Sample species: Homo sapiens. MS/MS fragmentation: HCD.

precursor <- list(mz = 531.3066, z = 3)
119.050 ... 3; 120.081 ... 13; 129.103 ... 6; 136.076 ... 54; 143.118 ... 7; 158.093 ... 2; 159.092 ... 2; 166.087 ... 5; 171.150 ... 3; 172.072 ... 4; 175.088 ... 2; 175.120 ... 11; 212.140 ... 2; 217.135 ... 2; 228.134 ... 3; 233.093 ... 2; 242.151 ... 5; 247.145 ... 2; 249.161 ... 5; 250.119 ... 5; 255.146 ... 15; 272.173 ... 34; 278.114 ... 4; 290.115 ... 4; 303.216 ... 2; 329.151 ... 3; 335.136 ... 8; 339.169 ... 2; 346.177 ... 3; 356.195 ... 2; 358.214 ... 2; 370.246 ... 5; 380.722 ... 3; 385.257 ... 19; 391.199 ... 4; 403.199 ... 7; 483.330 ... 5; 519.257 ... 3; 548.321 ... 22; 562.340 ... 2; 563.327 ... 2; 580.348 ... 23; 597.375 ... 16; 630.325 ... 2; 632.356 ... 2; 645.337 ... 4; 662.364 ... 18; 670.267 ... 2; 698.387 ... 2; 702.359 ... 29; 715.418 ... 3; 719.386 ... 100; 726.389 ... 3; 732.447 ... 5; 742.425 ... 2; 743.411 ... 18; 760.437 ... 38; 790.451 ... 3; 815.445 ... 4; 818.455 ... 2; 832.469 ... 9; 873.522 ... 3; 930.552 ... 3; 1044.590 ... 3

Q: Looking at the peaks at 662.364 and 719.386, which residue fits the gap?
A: Delta = 57.022; match: glycine (G) (residue mass 57.021).

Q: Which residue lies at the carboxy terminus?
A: It is arginine (R).

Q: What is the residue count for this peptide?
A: Peptide length = 13 residues.

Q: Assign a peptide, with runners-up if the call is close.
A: KLQLNYLGNYIPR - 0.99

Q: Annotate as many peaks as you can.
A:
imm(Y) 136.076
y1-NH3 158.093
internal-GN 172.072
y1 175.120
internal-LN 228.134
internal-LQ 242.151
internal-NY-CO 250.119
y2-NH3 255.146
y2 272.173
internal-NY 278.114
internal-GNY 335.136
internal-QLN 356.195
b3 370.246
b6(2+) 380.722
y3 385.257
internal-LNY 391.199
b4 483.330
internal-QLNY 519.257
y4 548.321
b5-NH3 580.348
b5 597.375
y5-NH3 645.337
y5 662.364
y6-NH3 702.359
y6 719.386
a6 732.447
b6-H2O 742.425
b6-NH3 743.411
b6 760.437
y7-NH3 815.445
y7 832.469
b7 873.522
b8 930.552
b9 1044.590

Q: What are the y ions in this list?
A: y1, y2, y3, y4, y5, y6 and y7.

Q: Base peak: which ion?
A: m/z: 719.386 | Ion: y6 | Description: the last 6 residues (GNYIPR), charge 1+

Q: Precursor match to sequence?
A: theoretical_mz=531.3033; error=+6.1 ppm.